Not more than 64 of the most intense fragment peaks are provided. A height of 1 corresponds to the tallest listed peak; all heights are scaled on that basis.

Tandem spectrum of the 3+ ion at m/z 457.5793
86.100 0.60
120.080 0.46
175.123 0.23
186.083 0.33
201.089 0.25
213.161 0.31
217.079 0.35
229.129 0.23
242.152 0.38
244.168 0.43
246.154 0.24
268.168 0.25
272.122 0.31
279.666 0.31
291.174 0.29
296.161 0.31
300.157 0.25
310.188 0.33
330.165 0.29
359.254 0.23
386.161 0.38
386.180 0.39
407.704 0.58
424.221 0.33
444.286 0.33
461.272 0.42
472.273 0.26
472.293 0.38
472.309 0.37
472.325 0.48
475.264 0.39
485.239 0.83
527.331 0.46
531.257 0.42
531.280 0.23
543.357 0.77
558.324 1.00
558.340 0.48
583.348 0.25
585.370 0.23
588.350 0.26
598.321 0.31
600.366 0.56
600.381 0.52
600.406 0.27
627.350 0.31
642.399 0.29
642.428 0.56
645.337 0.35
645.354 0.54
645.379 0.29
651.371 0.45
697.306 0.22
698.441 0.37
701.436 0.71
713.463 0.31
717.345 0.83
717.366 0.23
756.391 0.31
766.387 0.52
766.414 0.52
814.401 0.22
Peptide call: NAEAVLQSPGLSGK
Probability: 90%
Molecular formula: C58H99N17O21
Precursor error: -3.0 ppm
Share of listed intensity explained: 18%
Organism: Homo sapiens
Observed mass: 1369.716 Da
Fragment assignments: [(558.324, "y(6)"), (485.239, "b(5)"), (645.354, "y(7)"), (461.272, "y(5)"), (386.161, "b(4)"), (279.666, "y(6) 2+"), (627.350, "y(7)-H2O"), (756.391, "y(8)-NH3"), (598.321, "b(6)")]

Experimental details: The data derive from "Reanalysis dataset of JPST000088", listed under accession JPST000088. This one is from Homo sapiens. Digestion of the proteins employed trypsin. Spectrometer: TripleTOF 5600.